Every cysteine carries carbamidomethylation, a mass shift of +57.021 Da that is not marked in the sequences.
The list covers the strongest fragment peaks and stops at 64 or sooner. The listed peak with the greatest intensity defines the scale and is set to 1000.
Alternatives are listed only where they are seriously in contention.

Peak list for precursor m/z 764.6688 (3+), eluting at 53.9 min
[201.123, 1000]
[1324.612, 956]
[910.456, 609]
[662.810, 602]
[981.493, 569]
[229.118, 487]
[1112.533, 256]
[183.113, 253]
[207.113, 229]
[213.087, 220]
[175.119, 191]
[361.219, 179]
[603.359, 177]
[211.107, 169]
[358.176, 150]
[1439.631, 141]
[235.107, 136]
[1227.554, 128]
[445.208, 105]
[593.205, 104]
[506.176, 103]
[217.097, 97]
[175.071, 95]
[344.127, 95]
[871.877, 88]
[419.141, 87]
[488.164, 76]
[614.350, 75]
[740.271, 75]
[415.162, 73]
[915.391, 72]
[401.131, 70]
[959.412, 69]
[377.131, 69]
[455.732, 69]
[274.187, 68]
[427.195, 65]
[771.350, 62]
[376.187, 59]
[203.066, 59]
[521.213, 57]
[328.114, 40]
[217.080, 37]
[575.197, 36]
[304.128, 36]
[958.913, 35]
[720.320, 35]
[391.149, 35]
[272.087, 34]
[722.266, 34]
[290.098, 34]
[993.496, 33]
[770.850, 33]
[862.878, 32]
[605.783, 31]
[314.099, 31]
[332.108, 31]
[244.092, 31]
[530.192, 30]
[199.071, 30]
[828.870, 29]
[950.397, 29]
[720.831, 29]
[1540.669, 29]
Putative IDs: {"EVFSSSDTDPDMAFCK(gg)SVR": 0.99}
PTMs: a diglycine remnant of ubiquitin on K16; Elemental formula: C95H146N26O36S2; Monoisotopic mass: 2290.9834 Da; Error: +0.5 ppm; Explained intensity: 86%; From protein: Multifunctional procollagen lysine hydroxylase and glycosyltransferase LH3 (Plod3, Q9R0E1); Position in protein: 483-501; Species: Mus musculus; Measured neutral mass: 2290.985 Da
Annotation: 175.12: y1 +R | 274.19: y2 +V | 361.22: y3 +S | 603.36: y4 +K(gg) | 910.46: y6 +FC | 455.73: y6^2+ | 981.49: y7 +A | 1112.53: y8 +M | 1227.55: y9 +D | 1324.61: y10 +P | 662.81: y10^2+ | 1439.63: y11 +D | 720.32: y11^2+ | 770.85: y12^2+ +T | 871.88: y14^2+ +SD | 915.39: y15^2+ +S | 958.91: y16^2+ +S | 229.12: b2 +EV | 376.19: b3 +F | 862.88: y14-H2O^2+ | 950.40: y16-NH3^2+ | 211.11: b2-H2O | 358.18: b3-H2O | 445.21: b4-H2O | 201.12: a2 | 175.07: internal SS | 199.07: internal DT-H2O | 203.07: internal SD | 207.11: internal FS-CO | 213.09: internal DP | 217.08: internal DT | 217.10: internal FS-H2O | 235.11: internal FS | 272.09: internal SSD-H2O | 290.10: internal SSD | 314.10: internal DTD-H2O | 328.11: internal DPD | 332.11: internal DTD | 344.13: internal PDM | 377.13: internal SSSD | 415.16: internal PDMA | 419.14: internal SDTD | 722.27: internal PDMAFC | 959.41: y16^2+ isotope

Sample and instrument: Sampled organism(s): Mus musculus. Protease used: trypsin. Note that the data were acquired on Q Exactive with HCD fragmentation.